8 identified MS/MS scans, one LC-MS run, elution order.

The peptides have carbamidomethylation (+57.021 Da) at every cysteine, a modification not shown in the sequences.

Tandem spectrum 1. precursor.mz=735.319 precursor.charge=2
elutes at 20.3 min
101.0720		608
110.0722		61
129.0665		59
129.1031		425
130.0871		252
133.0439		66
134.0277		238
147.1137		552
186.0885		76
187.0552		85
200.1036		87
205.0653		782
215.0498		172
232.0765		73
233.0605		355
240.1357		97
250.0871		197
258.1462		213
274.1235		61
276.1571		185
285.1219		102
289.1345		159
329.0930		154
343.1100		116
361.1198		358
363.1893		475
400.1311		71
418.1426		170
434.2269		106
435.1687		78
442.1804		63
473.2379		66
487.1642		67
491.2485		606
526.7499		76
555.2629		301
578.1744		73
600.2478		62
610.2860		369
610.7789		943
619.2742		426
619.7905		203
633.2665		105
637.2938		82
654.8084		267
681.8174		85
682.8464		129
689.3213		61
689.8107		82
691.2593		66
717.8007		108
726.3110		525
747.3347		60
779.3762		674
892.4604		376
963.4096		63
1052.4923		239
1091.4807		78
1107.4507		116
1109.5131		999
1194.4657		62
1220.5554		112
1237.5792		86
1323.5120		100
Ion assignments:
mz,ion
147.11,y1
276.16,y2
363.19,y3
434.23,y4
491.25,y5
779.38,y7
892.46,y8
1052.49,y9
526.75,y9++
1109.51,y10
555.26,y10++
232.08,b2
361.12,b3
418.14,b4
578.17,b5
691.26,b6
1107.45,b10
1323.51,b12
129.10,y1-H2O
130.09,y1-NH3
258.15,y2-H2O
473.24,y5-H2O
1220.56,y11-H2O
610.78,y11-H2O++
343.11,b3-H2O
400.13,b4-H2O
133.04,a1
726.31,precursor-H2O++
101.07,int. GA-CO
129.07,int. GA
274.12,int. CI
289.13,int. CK
Suggested sequence: CAQ[+0.9840]GCICKGASEK (0.99)

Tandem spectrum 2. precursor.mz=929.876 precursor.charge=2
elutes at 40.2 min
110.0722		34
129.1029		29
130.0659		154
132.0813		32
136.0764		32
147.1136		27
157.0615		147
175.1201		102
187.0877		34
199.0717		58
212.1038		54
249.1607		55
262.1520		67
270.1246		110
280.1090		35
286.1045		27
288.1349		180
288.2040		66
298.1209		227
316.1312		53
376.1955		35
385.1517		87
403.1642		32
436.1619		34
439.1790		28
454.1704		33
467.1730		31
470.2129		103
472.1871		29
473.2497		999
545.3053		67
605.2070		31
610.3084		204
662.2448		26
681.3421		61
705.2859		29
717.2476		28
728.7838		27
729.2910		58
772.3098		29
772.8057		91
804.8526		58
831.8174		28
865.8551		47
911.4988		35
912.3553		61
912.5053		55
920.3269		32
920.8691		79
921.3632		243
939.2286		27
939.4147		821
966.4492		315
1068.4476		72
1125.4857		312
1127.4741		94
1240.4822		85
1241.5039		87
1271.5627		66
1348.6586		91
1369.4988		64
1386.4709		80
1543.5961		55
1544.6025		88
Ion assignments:
mz,ion
175.12,y1
262.15,y2
939.41,y8
470.21,y8++
1068.45,y9
1125.49,y10
1240.48,y11
728.78,y13++
1543.60,y14
772.31,y14++
316.13,b2
403.16,b3
920.33,b8
298.12,b2-H2O
385.15,b3-H2O
472.19,b4-H2O
288.13,a2
920.87,precursor-H2O++
921.36,precursor-NH3++
110.07,imm. H
1544.60,y14 iso1
Suggested sequence: EWSSEDGEPCAHPN[+0.9840]SR (0.99)

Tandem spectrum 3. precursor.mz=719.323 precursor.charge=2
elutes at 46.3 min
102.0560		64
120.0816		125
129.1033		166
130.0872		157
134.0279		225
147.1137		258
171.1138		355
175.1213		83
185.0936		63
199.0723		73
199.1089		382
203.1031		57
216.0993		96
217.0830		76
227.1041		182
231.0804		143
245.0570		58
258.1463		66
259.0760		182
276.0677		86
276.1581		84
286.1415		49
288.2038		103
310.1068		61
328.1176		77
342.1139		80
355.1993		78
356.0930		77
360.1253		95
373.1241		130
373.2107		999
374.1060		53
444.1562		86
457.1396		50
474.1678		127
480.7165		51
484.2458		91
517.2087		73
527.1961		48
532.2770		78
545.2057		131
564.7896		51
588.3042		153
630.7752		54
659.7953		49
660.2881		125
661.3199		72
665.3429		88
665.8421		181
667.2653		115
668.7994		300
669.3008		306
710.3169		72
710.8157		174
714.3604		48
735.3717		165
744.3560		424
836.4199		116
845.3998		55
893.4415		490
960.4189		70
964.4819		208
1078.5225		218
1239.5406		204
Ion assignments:
mz,ion
147.11,y1
276.16,y2
373.21,y3
588.30,y5
735.37,y6
836.42,y7
893.44,y8
964.48,y9
1239.54,y11
668.80,y12++
199.11,b2
474.17,b4
545.21,b5
129.10,y1-H2O
130.09,y1-NH3
258.15,y2-H2O
355.20,y3-H2O
484.25,y4-NH3
659.80,y12-H2O++
660.29,y12-NH3++
457.14,b4-NH3
527.20,b5-H2O
171.11,a2
517.21,a5
710.32,precursor-H2O++
710.82,precursor-NH3++
216.10,int. SQ
227.10,int. PE
276.07,int. CN[+0.9840]
444.16,int. PCN[+0.9840]A
102.06,imm. E
120.08,imm. F
669.30,y12++ iso1
Suggested sequence: TPCN[+0.9840]AGTFSQPEK (0.99)

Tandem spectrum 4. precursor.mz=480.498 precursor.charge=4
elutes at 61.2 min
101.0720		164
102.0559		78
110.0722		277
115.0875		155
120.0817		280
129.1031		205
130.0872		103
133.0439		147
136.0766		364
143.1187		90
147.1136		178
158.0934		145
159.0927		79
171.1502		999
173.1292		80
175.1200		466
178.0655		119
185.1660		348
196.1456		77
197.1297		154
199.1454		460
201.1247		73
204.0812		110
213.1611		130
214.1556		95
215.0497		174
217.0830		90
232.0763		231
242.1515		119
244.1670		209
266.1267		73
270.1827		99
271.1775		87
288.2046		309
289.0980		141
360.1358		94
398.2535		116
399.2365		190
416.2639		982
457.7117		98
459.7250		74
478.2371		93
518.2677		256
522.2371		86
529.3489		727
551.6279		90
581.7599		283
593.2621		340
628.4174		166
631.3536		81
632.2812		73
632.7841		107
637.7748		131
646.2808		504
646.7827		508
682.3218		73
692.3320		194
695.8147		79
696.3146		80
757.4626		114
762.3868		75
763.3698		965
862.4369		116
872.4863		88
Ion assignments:
mz,ion
175.12,y1
288.20,y2
416.26,y3
529.35,y4
628.42,y5
757.46,y6
872.49,y7
232.08,b2
360.14,b3
581.76,b10++
646.28,b11++
695.81,b12++
158.09,y1-NH3
271.18,y2-NH3
398.25,y3-H2O
399.24,y3-NH3
204.08,a2
101.07,imm. Q
110.07,imm. H
133.04,imm. C(cam)
646.78,b11++ iso1
696.31,b12++ iso1
Suggested sequence: ACQLAHQHTDQ[+0.9840]VIQLR (0.99)

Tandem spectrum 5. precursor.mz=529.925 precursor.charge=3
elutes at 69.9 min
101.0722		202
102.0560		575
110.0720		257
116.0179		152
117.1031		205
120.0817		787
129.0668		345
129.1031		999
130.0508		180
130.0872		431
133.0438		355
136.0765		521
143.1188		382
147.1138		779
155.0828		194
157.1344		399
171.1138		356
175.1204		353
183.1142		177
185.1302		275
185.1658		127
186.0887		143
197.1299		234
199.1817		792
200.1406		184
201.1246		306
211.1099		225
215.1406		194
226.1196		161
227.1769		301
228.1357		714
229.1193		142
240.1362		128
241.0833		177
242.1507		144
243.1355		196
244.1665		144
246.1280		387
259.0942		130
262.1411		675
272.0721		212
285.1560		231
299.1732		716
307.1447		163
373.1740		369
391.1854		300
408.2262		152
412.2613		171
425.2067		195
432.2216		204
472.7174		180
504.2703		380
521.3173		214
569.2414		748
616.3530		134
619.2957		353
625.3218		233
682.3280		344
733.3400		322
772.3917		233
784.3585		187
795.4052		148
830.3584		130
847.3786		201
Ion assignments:
mz,ion
147.11,y1
262.14,y2
391.19,y3
504.27,y4
619.30,y5
733.34,y6
847.38,y7
228.14,b2
299.17,b3
412.26,b4
129.10,y1-H2O
130.09,y1-NH3
373.17,y3-H2O
830.36,y7-NH3
211.11,b2-NH3
200.14,a2
101.07,imm. Q
102.06,imm. E
Suggested sequence: VQALEEANNDLEN[+0.9840]K (0.99)

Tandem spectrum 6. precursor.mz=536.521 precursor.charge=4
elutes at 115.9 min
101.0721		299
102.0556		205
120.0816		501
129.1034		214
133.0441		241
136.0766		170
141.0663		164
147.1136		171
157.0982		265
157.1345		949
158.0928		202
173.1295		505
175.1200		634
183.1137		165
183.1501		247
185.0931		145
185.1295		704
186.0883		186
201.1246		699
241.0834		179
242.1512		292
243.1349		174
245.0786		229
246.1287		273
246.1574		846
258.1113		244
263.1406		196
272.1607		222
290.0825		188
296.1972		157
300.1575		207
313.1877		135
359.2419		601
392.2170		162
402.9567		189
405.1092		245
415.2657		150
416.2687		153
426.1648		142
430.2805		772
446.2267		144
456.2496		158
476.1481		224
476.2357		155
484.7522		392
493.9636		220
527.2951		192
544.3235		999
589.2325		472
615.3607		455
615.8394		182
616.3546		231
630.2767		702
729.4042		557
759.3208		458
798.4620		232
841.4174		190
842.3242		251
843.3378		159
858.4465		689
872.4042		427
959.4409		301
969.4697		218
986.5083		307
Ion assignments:
mz,ion
175.12,y1
246.16,y2
359.24,y3
430.28,y4
544.32,y5
615.36,y6
729.40,y7
858.45,y8
986.51,y9
185.13,b2
300.16,b3
589.23,b5
158.09,y1-NH3
527.30,y5-NH3
841.42,y8-NH3
484.75,y9-H2O++
157.13,a2
272.16,a3
157.10,int. PS-CO
173.13,int. SL-CO
183.11,int. SL-H2O
185.09,int. PS
186.09,int. NA
201.12,int. SL
242.15,int. IQ
245.08,int. DQ[+0.9840]
258.11,int. QE
290.08,int. Q[+0.9840]C
313.19,int. AIQ
405.11,int. DQ[+0.9840]C
456.25,int. PSSLA
476.15,int. ADQ[+0.9840]C
101.07,imm. Q
102.06,imm. E
133.04,imm. C(cam)
Suggested sequence: IADQ[+0.9840]CPSSLAIQENANALAR (0.98)

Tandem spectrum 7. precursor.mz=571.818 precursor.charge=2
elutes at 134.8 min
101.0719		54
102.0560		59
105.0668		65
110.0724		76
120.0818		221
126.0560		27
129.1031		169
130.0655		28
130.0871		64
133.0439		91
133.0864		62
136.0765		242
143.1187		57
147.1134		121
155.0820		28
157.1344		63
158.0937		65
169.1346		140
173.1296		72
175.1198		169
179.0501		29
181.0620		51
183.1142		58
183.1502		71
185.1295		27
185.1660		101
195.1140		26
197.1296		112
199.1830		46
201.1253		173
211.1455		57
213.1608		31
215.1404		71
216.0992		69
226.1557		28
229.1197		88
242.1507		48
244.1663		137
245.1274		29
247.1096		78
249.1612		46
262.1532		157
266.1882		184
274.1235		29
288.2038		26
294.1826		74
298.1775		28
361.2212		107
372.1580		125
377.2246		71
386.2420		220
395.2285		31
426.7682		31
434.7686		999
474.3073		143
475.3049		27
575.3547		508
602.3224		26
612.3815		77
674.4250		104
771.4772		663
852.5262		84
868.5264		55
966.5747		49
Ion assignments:
mz,ion
175.12,y1
262.15,y2
361.22,y3
474.31,y4
575.35,y5
674.43,y6
771.48,y7
386.24,y7++
868.53,y8
434.77,y8++
372.16,b3
158.09,y1-NH3
245.13,y2-NH3
247.11,a2
169.13,int. PV-CO
173.13,int. VT-CO
183.11,int. VT-H2O
185.17,int. LV-CO
195.11,int. PP
197.13,int. PV
201.13,int. VT
213.16,int. LV
215.14,int. TL
294.18,int. PPV
298.18,int. PVT
395.23,int. PPVT
101.07,imm. Q
136.08,imm. Y
Suggested sequence: [-17.0265]-QYPPVTLVSR (0.99)

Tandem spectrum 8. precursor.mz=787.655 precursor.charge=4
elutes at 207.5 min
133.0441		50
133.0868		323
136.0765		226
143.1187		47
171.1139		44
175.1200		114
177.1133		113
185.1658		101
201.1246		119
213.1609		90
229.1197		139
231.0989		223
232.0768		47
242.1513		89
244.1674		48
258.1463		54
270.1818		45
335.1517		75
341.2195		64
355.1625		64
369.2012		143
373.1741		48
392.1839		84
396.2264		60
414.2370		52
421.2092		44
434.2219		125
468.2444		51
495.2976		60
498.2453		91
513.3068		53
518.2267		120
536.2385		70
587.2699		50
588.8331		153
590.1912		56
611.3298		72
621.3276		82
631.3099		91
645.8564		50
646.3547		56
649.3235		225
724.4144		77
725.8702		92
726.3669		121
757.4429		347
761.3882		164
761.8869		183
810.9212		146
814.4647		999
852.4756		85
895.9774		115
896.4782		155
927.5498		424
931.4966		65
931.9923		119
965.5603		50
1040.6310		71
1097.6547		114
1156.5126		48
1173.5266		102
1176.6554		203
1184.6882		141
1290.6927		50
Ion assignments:
mz,ion
175.12,y1
369.20,y3
498.25,y4
611.33,y5
724.41,y6
852.48,y7
965.56,y8
1176.66,y10
588.83,y10++
1290.69,y11
645.86,y11++
725.87,y12++
761.39,y13++
810.92,y14++
895.98,y16++
931.50,y17++
621.33,y17+++
213.16,b2
414.24,b4
513.31,b5
1173.53,b12
396.23,b4-H2O
495.30,b5-H2O
185.17,a2
242.15,int. LAG
258.15,int. SVA
270.18,int. GLV
341.22,int. AGLV
133.04,imm. C(cam)
646.35,y11++ iso1
726.37,y12++ iso1
761.89,y13++ iso1
896.48,y16++ iso1
931.99,y17++ iso1
Suggested sequence: LVNSVAGCADDALAGLVACNPNLQLLQ[+0.9840]GHR (0.99)

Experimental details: The sample originates from Homo sapiens. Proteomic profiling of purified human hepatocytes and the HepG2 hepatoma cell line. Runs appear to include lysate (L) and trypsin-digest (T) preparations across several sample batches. Proteolysis was carried out with trypsin. Peptide fragmentation: HCD.